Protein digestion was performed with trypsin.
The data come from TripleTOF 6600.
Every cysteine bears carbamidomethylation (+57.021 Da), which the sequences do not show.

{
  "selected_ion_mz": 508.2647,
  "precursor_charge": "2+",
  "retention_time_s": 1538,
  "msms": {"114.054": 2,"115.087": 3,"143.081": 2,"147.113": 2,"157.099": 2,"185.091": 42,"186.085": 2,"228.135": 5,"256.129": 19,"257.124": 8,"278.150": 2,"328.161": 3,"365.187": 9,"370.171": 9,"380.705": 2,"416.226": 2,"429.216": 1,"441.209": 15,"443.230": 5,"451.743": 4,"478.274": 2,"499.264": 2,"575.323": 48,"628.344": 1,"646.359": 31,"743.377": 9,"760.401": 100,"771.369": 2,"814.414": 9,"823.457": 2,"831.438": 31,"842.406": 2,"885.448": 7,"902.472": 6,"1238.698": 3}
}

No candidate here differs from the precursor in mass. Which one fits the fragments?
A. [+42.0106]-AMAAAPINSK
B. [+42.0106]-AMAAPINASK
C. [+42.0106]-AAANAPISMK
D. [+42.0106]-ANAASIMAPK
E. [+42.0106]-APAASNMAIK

(C)

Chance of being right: 0.99
Annotation:
- 114.054: b(1)
- 115.087: internal AA-CO
- 143.081: internal AA
- 147.113: y(1)
- 157.099: a(2)
- 185.091: b(2)
- 186.085: internal AN
- 228.135: a(3)
- 256.129: b(3)
- 257.124: internal AAN
- 278.150: y(2)
- 328.161: internal AANA
- 365.187: y(3)
- 370.171: b(4)
- 380.705: y(7)++
- 416.226: y(8)++
- 429.216: internal PISM
- 441.209: b(5)
- 443.230: y(9)-NH3++
- 451.743: y(9)++
- 478.274: y(4)
- 499.264: p-H2O++
- 575.323: y(5)
- 628.344: y(6)-H2O
- 646.359: y(6)
- 743.377: y(7)-NH3
- 760.401: y(7)
- 814.414: y(8)-NH3
- 831.438: y(8)
- 885.448: y(9)-NH3
- 902.472: y(9)